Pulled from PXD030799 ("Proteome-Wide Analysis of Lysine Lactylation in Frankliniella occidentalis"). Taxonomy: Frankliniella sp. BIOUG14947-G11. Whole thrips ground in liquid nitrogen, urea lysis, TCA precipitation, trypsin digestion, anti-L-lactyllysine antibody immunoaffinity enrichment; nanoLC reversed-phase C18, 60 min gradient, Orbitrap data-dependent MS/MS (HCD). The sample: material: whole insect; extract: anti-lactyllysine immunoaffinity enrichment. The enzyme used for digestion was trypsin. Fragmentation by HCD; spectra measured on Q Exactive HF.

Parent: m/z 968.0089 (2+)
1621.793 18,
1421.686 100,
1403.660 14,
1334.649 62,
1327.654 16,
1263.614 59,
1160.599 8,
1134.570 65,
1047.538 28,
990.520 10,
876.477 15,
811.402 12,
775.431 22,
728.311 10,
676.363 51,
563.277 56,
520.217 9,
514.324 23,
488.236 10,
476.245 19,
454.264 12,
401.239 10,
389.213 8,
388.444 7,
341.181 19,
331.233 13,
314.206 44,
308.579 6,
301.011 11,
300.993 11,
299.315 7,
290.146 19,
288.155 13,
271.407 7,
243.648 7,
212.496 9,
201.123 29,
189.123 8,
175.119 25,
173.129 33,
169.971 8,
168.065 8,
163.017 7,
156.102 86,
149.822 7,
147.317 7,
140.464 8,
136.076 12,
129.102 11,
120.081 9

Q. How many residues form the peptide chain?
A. 18 residues.

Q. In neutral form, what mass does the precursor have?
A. 1934.003 Da, calculated as (m/z − 1.00728) × 2.

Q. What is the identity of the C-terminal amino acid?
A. Arginine, R.

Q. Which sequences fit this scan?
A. {"SLLK(+72.02)SAESGNTVLSSVDR": 0.90}

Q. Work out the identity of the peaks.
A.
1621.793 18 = y15,
1421.686 100 = y14,
1403.660 14 = y14-H2O,
1334.649 62 = y13,
1327.654 16 = none,
1263.614 59 = y12,
1160.599 8 = none,
1134.570 65 = y11,
1047.538 28 = y10,
990.520 10 = y9,
876.477 15 = y8,
811.402 12 = y15++,
775.431 22 = y7,
728.311 10 = none,
676.363 51 = y6,
563.277 56 = y5,
520.217 9 = none,
514.324 23 = b4,
488.236 10 = int K(+72.02)SAE,
476.245 19 = y4,
454.264 12 = none,
401.239 10 = int LK(+72.02)S,
389.213 8 = y3,
388.444 7 = none,
341.181 19 = none,
331.233 13 = none,
314.206 44 = b3,
308.579 6 = none,
301.011 11 = none,
300.993 11 = none,
299.315 7 = none,
290.146 19 = y2,
288.155 13 = int K(+72.02)S,
271.407 7 = none,
243.648 7 = none,
212.496 9 = none,
201.123 29 = b2,
189.123 8 = none,
175.119 25 = y1,
173.129 33 = a2,
169.971 8 = none,
168.065 8 = none,
163.017 7 = none,
156.102 86 = none,
149.822 7 = none,
147.317 7 = none,
140.464 8 = none,
136.076 12 = none,
129.102 11 = none,
120.081 9 = none